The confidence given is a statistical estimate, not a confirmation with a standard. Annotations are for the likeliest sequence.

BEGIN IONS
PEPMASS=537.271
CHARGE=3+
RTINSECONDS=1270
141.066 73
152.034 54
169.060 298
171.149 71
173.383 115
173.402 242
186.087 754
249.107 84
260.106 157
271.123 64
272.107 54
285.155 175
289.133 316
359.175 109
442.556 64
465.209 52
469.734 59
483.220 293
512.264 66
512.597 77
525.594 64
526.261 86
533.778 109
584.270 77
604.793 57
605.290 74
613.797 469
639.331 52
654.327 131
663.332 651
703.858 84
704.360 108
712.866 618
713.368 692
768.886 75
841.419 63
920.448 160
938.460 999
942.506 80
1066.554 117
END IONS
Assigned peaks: 249.107 -> y2 +TE | 483.220 -> y4 +PH | 584.270 -> y5 +T | 938.460 -> y9 | 469.734 -> y9++ | 1066.554 -> y10 +K | 533.778 -> y10++ | 613.797 -> y11++ +C[Carbamidomethyl] | 663.332 -> y12++ +V | 442.556 -> y12+++ | 712.866 -> y13++ +V | 186.087 -> b2 +GQ | 285.155 -> b3 +V | 465.209 -> y4-H2O | 920.448 -> y9-H2O | 604.793 -> y11-H2O++ | 605.290 -> y11-NH3++ | 703.858 -> y13-H2O++ | 704.360 -> y13-NH3++ | 169.060 -> b2-NH3 | 260.106 -> internal VC[Carbamidomethyl] | 289.133 -> internal C[Carbamidomethyl]K | 359.175 -> internal VVC[Carbamidomethyl] | 713.368 -> y13++ 13C
Sequence: GQVVC[Carbamidomethyl]KPGSITPHTE 99%
PTMs: carbamidomethylation on C5 | Elemental formula: C68H112N20O23S | Calculated mass: 1608.7930 Da | Bonds covered: 8 of 14 | Protein: Elongation factor Tu (tuf, A0A0D8FWX0) | Position in protein: 291-305 | Protein's organism: Ferrimicrobium acidiphilum | Termini: one end was not made by the enzyme | Order taken from the database: G1-Q2, P7-I10, P12-H13, T14-E15

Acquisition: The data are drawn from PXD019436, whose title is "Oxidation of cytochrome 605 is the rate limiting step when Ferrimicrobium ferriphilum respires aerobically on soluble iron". The sample derives from Ferrimicrobium acidiphilum DSM 19497. Protease: trypsin. Fragment spectra were generated by HCD and measured on Orbitrap Fusion.